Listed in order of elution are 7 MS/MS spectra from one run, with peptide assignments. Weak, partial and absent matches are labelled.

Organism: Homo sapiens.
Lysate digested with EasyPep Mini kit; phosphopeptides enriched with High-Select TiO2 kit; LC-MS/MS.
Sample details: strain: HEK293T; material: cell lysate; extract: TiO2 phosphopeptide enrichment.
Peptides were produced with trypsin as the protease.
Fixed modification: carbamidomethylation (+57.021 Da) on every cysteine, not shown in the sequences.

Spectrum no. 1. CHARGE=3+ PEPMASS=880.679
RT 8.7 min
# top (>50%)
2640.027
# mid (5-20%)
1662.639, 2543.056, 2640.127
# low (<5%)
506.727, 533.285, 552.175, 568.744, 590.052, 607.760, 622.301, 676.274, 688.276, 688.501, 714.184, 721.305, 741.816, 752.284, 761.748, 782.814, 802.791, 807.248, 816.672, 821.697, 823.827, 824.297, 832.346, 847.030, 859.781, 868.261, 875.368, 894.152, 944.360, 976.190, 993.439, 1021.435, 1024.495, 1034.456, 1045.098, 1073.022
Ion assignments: y4 at 533.285; y13++ at 824.297; b9-NH3 at 832.346; y7 at 944.360; b11 at 993.439; precursor at 2640.027
Assignment: VGPGNHGTEGSGGERHS(ph)DT(ph)DSDRR (very weak, 30%); VGPGNHGTEGSGGERHS(ph)DTDS(ph)DRR (very weak, 20%); VGPGNHGTEGSGGERHSDT(ph)DS(ph)DRR (very weak, 5%)
The fragments leave the site open.

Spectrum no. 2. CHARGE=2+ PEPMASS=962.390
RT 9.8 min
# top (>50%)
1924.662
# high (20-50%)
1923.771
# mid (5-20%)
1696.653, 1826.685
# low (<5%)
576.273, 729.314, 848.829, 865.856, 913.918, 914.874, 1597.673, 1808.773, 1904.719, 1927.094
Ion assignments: y24++ at 848.829; y24 at 1696.653; precursor at 1923.771
Assignment: QVPGGGGGGGSGGGGGSGGGGS(ph)GGGR (very weak, 30%); QVPGGGGGGGSGGGGGS(ph)GGGGSGGGR (very weak, 25%); QVPGGGGGGGS(ph)GGGGGSGGGGSGGGR (very weak, 5%)
The fragments leave the site open.

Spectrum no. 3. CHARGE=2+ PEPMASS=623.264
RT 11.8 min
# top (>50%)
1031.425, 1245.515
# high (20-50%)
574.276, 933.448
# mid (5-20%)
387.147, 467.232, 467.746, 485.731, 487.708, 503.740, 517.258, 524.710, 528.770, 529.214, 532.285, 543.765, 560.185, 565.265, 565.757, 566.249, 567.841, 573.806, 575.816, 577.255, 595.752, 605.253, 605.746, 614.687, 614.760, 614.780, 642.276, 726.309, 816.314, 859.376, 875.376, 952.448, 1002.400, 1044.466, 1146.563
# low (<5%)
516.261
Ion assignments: b4 at 387.147; y9-H3PO4++ at 467.232; y8++ at 487.708; y10++ at 565.757; precursor-H3PO4++ at 574.276; precursor-NH3++ at 614.760; b8-H3PO4 at 816.314; y7 at 859.376; y9-H3PO4 at 933.448; y9 at 1031.425; precursor at 1245.515
Assignment: DVGDTCS(ph)VGKK (moderate, 80%); DVGDT(ph)CSVGKK (very weak, 20%)
The fragments leave the site open.

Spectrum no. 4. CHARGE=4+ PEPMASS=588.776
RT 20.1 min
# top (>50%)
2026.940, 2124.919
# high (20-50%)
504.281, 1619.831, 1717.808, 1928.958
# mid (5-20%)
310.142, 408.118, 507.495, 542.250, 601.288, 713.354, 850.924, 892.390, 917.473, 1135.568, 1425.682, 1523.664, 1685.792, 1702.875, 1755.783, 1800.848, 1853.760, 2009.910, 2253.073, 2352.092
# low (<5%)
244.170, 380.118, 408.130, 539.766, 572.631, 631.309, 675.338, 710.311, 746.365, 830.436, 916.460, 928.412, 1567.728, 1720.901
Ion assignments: y2 at 244.170; internal PET(ph) at 408.118; y4 at 504.281; y13-H3PO4++ at 713.354; y8-H3PO4 at 830.436; y9-H3PO4 at 917.473; y8 at 928.412; y15-H3PO4 at 1619.831; y15 at 1717.808; y16-H3PO4 at 1800.848; y18-H3PO4 at 2026.940; y18 at 2124.919; precursor at 2352.092
Assignment: VKPET(ph)PPRQSHSGSIS(ph)PYPK (moderate, 75%); VKPET(ph)PPRQSHSGS(ph)ISPYPK (very weak, 10%)
The fragments leave the site open.

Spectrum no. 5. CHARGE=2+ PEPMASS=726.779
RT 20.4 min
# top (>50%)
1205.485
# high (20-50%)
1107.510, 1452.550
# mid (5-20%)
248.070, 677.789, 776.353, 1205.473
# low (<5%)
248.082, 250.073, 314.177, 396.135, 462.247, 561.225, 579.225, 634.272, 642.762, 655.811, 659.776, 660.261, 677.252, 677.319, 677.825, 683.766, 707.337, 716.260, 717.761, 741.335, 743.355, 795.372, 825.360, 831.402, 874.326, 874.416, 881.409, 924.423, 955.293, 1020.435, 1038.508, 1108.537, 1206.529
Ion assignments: b2 at 248.070; b5 at 579.225; y12-H3PO4++ at 634.272; precursor-H3PO4++ at 677.789; y7 at 707.337; precursor-H2O++ at 717.761; y8-H3PO4 at 776.353; y8 at 874.326; y11-H3PO4 at 1107.510; y11 at 1205.485; precursor at 1452.550
Assignment: SCPSFS(ph)ASSEGTR (very weak, 25%); SCPSFSAS(ph)SEGTR (very weak, 20%); SCPSFSASSEGT(ph)R (very weak, 20%); SCPSFSASS(ph)EGTR (very weak, 20%)
The fragments leave the site open.

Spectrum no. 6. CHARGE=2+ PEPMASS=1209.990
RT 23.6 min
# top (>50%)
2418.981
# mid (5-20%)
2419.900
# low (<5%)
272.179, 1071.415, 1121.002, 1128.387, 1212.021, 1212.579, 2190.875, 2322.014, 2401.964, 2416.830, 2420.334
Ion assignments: y18 at 2190.875; precursor at 2418.981
Assignment: MPTQSEEEKLS(ph)PS(ph)PTTEDPR (very weak, 20%); MPTQS(ph)EEEKLSPS(ph)PTTEDPR (very weak, 5%); MPTQSEEEKLS(ph)PSPTT(ph)EDPR (very weak, 5%)
The fragments leave the site open.

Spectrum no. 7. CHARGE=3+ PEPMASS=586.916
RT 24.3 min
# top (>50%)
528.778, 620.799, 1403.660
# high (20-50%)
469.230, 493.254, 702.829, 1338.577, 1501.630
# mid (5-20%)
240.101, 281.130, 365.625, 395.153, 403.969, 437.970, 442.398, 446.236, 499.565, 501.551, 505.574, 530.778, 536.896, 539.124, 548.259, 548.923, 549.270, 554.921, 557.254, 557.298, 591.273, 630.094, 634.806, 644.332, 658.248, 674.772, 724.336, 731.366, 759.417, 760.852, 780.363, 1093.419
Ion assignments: b2-H2O at 240.101; internal PEEI at 469.230; y8++ at 493.254; y9++ at 528.778; y11-H3PO4++ at 620.799; y6 at 759.417; y11 at 1338.577; y12-H3PO4 at 1403.660; y12 at 1501.630
Assignment: EQYS(ph)DAPEEIRDAR (strong, 90%)